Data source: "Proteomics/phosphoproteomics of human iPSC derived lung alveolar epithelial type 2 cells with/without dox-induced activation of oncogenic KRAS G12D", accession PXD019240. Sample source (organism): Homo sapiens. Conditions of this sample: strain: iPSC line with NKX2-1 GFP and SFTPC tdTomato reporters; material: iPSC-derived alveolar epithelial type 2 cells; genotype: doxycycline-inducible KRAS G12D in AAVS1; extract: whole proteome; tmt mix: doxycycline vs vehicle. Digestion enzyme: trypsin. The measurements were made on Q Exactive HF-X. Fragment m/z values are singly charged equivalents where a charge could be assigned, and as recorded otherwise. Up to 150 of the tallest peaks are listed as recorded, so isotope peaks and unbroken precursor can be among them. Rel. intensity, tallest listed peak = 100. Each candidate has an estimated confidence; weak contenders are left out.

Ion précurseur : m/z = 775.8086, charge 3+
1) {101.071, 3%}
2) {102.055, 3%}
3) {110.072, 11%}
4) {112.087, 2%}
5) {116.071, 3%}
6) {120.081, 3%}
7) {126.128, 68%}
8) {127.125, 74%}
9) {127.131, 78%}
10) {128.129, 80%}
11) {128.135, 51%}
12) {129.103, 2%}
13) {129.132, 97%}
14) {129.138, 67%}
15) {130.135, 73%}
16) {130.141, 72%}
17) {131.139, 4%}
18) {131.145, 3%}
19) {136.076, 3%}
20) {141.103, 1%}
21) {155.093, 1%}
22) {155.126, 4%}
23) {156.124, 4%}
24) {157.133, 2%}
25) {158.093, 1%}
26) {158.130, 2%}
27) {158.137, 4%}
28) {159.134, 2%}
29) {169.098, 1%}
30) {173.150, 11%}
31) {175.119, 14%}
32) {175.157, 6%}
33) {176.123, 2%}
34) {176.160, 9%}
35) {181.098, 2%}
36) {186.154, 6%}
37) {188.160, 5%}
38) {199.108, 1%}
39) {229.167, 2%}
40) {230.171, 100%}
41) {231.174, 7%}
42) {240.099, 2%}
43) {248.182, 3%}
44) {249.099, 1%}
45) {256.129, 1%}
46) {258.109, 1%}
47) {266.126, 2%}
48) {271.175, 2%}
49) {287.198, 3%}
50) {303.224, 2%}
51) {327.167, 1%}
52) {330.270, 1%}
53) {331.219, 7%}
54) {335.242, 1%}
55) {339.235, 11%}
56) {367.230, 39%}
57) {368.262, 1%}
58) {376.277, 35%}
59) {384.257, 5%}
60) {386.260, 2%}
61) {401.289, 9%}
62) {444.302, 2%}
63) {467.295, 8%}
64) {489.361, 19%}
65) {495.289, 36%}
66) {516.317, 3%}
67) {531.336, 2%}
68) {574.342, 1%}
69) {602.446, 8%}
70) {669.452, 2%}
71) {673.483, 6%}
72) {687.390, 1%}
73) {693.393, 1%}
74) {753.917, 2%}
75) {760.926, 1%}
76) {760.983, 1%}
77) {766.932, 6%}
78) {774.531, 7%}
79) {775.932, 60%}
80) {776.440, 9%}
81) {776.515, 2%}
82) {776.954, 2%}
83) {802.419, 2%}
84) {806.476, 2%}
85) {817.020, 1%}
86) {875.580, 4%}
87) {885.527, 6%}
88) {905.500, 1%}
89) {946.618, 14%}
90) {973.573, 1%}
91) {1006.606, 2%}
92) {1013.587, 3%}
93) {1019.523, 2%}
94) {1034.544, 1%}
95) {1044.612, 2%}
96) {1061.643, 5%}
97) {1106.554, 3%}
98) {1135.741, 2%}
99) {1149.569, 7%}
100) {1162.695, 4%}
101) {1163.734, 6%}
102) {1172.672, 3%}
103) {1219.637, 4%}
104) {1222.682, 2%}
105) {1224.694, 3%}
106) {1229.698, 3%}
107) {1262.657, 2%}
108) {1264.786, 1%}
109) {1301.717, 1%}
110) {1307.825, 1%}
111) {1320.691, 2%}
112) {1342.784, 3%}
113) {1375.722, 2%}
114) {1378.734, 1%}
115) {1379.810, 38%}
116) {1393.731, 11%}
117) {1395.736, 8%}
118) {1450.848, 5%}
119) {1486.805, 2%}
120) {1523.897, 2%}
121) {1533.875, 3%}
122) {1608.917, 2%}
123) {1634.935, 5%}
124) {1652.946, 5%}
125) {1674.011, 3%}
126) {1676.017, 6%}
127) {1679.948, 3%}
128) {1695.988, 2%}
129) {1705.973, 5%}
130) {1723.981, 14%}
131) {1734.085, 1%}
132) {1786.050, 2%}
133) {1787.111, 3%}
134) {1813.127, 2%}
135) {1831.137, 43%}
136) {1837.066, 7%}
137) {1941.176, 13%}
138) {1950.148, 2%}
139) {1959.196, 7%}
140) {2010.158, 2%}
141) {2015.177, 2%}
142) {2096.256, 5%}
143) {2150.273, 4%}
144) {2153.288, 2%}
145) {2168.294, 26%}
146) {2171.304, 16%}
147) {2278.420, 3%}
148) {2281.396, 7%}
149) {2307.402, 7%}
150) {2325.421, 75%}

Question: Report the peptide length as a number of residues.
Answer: 15 residues in total.

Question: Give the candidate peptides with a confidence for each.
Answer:
1) [TMT6plex]-HQPTLK[TMT6plex]TDATTAIIK[TMT6plex]	99%

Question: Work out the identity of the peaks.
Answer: 230.171 (tag ion); 129.132 (reporter ion); 128.129 (reporter ion); 127.131 (reporter ion); 2325.421 (precursor); 127.125 (reporter ion); 130.135 (reporter ion); 130.141 (reporter ion); 126.128 (reporter ion); 129.138 (reporter ion); 128.135 (reporter ion); 1831.137 (y13); 367.230 (b1); 1379.810 (b8); 495.289 (b2); 376.277 (y1); 489.361 (y2); 946.618 (y7); 1723.981 (b12); 1941.176 (y14-18); 110.072 (imm(H)); 339.235 (a1); 602.446 (y3); 467.295 (a2); 1959.196 (y14); 1837.066 (b13); 231.174 (tag ion+i); 885.527 (PTLK[TMT6plex]TD internal); 673.483 (y4); 1163.734 (b6); 1450.848 (b9); 1652.946 (b11); 1061.643 (y8); 1705.973 (b12-18); 1634.935 (b11-18); 875.580 (y6); 131.139 (reporter ion); 1162.695 (y9); 101.071 (imm(Q)); 131.145 (reporter ion); 1533.875 (b10-18); 1813.127 (y13-18); 1695.988 (a12); 1950.148 (b14); 806.476 (b5); 669.452 (PTLK[TMT6plex] internal); 1044.612 (y8-17); 1135.741 (a6); 181.098 (PT-18 internal); 817.020 (y11^2); 327.167 (QPT internal); 1264.786 (b7); 1734.085 (y12); 199.108 (PT internal); 574.342 (K[TMT6plex]TD internal); 693.393 (b4)

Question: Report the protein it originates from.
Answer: E3 ubiquitin-protein ligase HUWE1 (HUWE1, Q7Z6Z7), residues 669 to 683.